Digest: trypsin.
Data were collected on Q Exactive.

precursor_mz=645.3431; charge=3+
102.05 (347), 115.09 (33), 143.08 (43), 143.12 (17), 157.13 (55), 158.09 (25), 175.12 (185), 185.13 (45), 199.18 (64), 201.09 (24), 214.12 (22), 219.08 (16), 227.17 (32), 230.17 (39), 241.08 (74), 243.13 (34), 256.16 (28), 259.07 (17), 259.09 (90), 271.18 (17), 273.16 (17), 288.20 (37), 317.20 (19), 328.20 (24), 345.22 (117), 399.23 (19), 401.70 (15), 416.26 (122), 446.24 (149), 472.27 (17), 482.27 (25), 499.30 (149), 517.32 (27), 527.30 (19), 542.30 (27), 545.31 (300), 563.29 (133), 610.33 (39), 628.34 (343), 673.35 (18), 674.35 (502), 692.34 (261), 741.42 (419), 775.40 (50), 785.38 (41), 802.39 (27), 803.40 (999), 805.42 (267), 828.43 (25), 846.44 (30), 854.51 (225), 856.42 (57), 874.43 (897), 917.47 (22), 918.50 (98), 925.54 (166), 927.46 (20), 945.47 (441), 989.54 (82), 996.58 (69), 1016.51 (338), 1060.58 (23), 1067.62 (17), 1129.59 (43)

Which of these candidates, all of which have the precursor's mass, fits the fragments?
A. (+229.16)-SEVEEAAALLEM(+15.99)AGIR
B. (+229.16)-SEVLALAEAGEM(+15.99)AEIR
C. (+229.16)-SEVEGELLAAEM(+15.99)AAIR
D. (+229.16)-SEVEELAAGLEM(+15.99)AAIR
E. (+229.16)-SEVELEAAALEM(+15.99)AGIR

Option A: (+229.16)-SEVEEAAALLEM(+15.99)AGIR. b and y ion matches: 19 for A, 5 for B, 6 for C, 7 for D and 12 for E.

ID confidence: near certain, 99%
Annotation: 803.40 is b(5) | 874.43 is b(6) | 674.35 is b(4) | 945.47 is b(7) | 741.42 is y(7)-CH4SO | 102.05 is immonium E | 628.34 is y(6)-CH4SO | 1016.51 is b(8) | 545.31 is b(3) | 805.42 is y(7) | 692.34 is y(6) | 854.51 is y(8)-CH4SO | 175.12 is y(1) | 925.54 is y(9)-CH4SO | 446.24 is b(2) | 499.30 is y(5)-CH4SO | 563.29 is y(5) | 416.26 is y(4) | 345.22 is y(3) | 918.50 is y(8) | 259.09 is internal-EE | 989.54 is y(9) | 241.08 is internal-EE-H2O | 996.58 is y(10)-CH4SO | 199.18 is internal-LL-CO | 856.42 is b(6)-H2O | 157.13 is internal-AL-CO | 775.40 is a(5) | 185.13 is internal-AL | 1129.59 is b(9) | 143.08 is internal-AA | 785.38 is b(5)-H2O | 230.17 is cleaved tag | 288.20 is y(2) | 243.13 is internal-LE | 115.09 is internal-AA-CO | 227.17 is internal-LL | 846.44 is a(6) | 256.16 is internal-AAL | 517.32 is a(3) | 158.09 is y(1)-NH3 | 328.20 is y(3)-NH3 | 201.09 is internal-EA | 1060.58 is y(10) | 917.47 is a(7) | 214.12 is internal-AAA | 927.46 is b(7)-H2O | 527.30 is b(3)-H2O | 399.23 is y(4)-NH3 | 317.20 is b(1) | 1067.62 is y(11)-CH4SO | 271.18 is y(2)-NH3 | 219.08 is internal-M(+15.99)A